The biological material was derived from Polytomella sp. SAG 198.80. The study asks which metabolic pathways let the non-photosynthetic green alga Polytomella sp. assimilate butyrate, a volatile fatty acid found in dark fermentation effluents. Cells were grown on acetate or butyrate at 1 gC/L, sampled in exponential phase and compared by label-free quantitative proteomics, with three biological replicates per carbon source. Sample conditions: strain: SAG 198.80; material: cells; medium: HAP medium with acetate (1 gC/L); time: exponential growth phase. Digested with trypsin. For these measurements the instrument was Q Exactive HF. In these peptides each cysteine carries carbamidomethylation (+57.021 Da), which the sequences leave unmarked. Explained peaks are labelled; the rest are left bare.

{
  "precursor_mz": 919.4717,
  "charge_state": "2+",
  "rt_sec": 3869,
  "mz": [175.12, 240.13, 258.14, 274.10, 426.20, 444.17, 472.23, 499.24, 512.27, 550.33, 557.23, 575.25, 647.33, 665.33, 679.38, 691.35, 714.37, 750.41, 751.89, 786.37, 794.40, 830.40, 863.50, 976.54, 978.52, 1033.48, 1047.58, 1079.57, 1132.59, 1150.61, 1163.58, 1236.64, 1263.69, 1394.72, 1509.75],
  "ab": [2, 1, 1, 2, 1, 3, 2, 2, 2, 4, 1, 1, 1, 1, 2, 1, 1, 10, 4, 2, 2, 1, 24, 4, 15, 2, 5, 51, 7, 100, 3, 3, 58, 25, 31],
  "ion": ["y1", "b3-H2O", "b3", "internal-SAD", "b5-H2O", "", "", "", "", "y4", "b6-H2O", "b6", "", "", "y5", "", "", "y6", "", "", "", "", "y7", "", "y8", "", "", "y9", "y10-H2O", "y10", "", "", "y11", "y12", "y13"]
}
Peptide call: GLSADMLATDLAEYLVR (confidence 0.99)
PTMs: none
Elemental formula: C80H132N20O27S
Monoisotopic mass: 1836.9292 Da
Error: -0.2 ppm
Explained intensity: 90%
Backbone bonds with an ion: 12 of 16
Measured neutral mass: 1836.929 Da